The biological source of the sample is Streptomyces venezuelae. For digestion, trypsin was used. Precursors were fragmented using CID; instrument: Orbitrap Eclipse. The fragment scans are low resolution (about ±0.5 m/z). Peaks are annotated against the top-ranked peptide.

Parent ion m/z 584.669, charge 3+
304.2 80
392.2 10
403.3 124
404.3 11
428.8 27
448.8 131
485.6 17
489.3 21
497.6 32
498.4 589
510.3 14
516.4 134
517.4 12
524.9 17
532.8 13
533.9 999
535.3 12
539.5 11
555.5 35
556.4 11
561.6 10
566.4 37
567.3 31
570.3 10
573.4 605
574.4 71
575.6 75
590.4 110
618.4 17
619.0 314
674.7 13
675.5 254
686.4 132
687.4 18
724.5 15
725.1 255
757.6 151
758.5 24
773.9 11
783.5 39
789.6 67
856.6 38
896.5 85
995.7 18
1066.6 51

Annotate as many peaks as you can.
304.2 y(2) +ER
403.3 y(3) +V
516.4 y(4) +L
573.4 y(5) +G
686.4 y(6) +L
757.6 y(7) +A
856.6 y(8) +V
428.8 y(8)++
783.5 b(4)
896.5 b(5) +L
448.8 b(5)++
498.4 b(6)++ +V
1066.6 b(7) +A
533.9 b(7)++
590.4 b(8)++ +L
619.0 b(9)++ +G
675.5 b(10)++ +L
725.1 b(11)++ +V
789.6 b(12)++ +E
555.5 y(5)-H2O
489.3 b(6)-H2O++
404.3 y(3) M+1
517.4 y(4) M+1
556.4 y(5)-H2O M+1
574.4 y(5) M+1
687.4 y(6) M+1
758.5 y(7) M+1

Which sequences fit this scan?
(+304.21)-AYEDLVALGLVER - 99%

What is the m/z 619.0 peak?
The ion b(9)++ gives the peak at m/z 619.0; it corresponds to the first 9 residues (AYEDLVALG), charge 2+.